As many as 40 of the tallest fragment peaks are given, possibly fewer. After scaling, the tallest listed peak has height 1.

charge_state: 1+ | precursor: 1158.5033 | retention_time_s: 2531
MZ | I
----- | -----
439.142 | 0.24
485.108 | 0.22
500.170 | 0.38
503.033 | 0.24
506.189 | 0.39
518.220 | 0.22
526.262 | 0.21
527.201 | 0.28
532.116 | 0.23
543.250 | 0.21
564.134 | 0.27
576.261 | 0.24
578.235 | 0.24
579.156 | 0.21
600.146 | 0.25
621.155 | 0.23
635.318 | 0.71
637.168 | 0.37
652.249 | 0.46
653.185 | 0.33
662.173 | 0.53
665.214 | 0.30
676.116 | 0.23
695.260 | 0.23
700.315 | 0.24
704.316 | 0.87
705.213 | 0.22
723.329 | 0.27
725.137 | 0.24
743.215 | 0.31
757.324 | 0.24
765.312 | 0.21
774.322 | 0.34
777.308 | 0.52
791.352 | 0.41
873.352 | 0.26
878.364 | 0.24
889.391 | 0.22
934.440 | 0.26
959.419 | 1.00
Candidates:
1. VVDENFSWY, probable
Mods: none | Elemental formula: C55H71N11O17 | Precursor mass error: -6.0 ppm | Cleavages seen: 2 of 8 | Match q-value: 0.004 | Residues whose order the peaks leave open: V1-F6, W8-Y9
What each peak is:
mz,ion
959.419,b8-H2O
704.316,b6
791.352,b7
506.189,DENF internal
774.322,b7-NH3

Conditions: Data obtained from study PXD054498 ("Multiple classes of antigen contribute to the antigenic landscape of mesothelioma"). In terms of species, the sample is from Homo sapiens. Recorded for this sample: material: pleural effusion cells; clinical group: epithelioid malignant pleural mesothelioma; extract: HLA class I peptides (W6/32 immunoprecipitation). Note that the peptides were measured with no protease digestion. MS/MS acquired on Bruker Daltonics timsTOF series.